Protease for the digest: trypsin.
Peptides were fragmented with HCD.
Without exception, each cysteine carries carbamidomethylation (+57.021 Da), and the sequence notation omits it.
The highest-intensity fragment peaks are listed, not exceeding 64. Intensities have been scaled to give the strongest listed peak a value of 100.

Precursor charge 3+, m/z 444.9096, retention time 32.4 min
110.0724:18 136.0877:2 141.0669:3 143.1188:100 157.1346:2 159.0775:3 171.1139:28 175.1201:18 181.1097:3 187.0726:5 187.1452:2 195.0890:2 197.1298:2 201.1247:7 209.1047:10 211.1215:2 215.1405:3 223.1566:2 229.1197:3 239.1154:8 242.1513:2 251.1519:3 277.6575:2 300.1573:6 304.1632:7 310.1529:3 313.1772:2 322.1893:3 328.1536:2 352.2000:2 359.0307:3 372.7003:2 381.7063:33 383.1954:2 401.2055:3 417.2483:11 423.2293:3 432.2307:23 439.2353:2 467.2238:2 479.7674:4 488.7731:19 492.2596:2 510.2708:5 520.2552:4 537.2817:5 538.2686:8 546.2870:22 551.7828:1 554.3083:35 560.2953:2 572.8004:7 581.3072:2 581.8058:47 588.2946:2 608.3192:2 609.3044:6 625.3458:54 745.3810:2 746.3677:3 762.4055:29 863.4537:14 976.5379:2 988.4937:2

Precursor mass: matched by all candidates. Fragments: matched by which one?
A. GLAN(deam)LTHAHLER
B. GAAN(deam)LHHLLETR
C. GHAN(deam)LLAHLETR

A. Matched b and y ions per candidate: 17 for A, 1 for B and 3 for C.

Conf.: 0.99
Peak labels: y1 at 175.1201, y2 at 304.1632, y3 at 417.2483, y4 at 554.3083, y4 2+ at 277.6575, y5 at 625.3458, y5 2+ at 313.1772, y6 at 762.4055, y6 2+ at 381.7063, y7 at 863.4537, y7 2+ at 432.2307, y8 at 976.5379, y8 2+ at 488.7731, y9 2+ at 546.2870, y10 2+ at 581.8058, b2 at 171.1139, b3 at 242.1513, y4-NH3 at 537.2817, y5-NH3 at 608.3192, y6-NH3 at 745.3810, y6-H2O 2+ at 372.7003, y7-H2O 2+ at 423.2293, y8-H2O 2+ at 479.7674, y10-H2O 2+ at 572.8004, a2 at 143.1188, prec-NH3 3+ at 439.2353, internal AN(deam)-CO at 159.0775, internal HA-CO at 181.1097, internal AN(deam) at 187.0726, internal LT-CO at 187.1452, internal LT-H2O at 197.1298, internal N(deam)L-CO at 201.1247, internal HA at 209.1047, internal TH-CO at 211.1215, internal LT at 215.1405, internal HL-CO at 223.1566, internal N(deam)L at 229.1197, internal TH at 239.1154, internal HL at 251.1519, internal LAN(deam) at 300.1573, internal THA at 310.1529, internal AHL at 322.1893, internal LTH at 352.2000, internal AN(deam)LT at 401.2055, imm(H) at 110.0724